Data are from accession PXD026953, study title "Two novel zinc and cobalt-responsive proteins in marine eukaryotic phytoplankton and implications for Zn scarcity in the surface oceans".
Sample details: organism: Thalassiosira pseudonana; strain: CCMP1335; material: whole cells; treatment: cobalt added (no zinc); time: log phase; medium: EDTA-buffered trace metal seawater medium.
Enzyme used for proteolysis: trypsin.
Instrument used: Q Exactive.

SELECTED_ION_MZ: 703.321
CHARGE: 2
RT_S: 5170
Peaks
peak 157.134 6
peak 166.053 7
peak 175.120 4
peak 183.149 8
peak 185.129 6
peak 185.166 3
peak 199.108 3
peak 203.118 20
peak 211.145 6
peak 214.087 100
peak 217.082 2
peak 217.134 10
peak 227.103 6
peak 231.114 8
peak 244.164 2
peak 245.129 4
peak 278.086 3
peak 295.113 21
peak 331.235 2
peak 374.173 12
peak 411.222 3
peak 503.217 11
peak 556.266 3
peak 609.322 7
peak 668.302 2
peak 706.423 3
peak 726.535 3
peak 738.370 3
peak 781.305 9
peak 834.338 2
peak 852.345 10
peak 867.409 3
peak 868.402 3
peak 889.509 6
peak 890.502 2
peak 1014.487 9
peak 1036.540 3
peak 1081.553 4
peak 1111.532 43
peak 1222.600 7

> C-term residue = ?
K = lysine.

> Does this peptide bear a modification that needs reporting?
Yes, the following: oxidation on M2.

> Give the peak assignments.
331.235 y(3) +AIK; 609.322 y(5) +YD; 738.370 y(6) +E; 867.409 y(7) +E; 1014.487 y(8) +F; 1111.532 y(9) +P; 556.266 y(9)(2+); 295.113 b(2) +FM(+15.99); 231.114 b(2)-CH4SO; 374.173 internal PFE; 503.217 internal PFEE; 781.305 internal PFEEYD

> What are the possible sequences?
1) FM(+15.99)PFEEYDAIK: 99%

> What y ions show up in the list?
y3, y5, y6, y7, y8 and y9.